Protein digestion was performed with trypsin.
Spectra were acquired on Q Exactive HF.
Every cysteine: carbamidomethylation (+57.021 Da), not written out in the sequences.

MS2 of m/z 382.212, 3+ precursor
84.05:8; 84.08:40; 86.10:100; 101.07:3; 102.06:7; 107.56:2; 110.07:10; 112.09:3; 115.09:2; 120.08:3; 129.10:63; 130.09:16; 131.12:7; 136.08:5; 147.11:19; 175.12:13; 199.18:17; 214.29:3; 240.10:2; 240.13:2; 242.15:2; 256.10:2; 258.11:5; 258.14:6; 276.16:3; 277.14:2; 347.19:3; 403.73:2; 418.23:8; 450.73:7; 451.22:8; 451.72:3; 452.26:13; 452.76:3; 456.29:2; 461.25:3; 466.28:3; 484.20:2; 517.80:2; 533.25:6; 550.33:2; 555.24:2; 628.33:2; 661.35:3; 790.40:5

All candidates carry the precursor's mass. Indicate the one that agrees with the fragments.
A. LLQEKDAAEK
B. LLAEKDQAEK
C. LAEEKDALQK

The answer is LLQEKDAAEK, option A.

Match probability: 0.99
Peak identities:
* 84.05 = immonium E-H2O
* 84.08 = immonium K-NH3
* 86.10 = immonium L/I
* 101.07 = immonium Q
* 102.06 = immonium E
* 129.10 = y1-H2O
* 130.09 = y1-NH3
* 147.11 = y1
* 199.18 = a2
* 240.10 = internal-QE-H2O
* 242.15 = internal-LQ
* 258.11 = internal-QE
* 258.14 = y2-H2O
* 276.16 = y2
* 347.19 = y3
* 418.23 = y4
* 450.73 = y8-H2O++
* 451.22 = y8-NH3++
* 533.25 = y5
* 661.35 = y6
* 790.40 = y7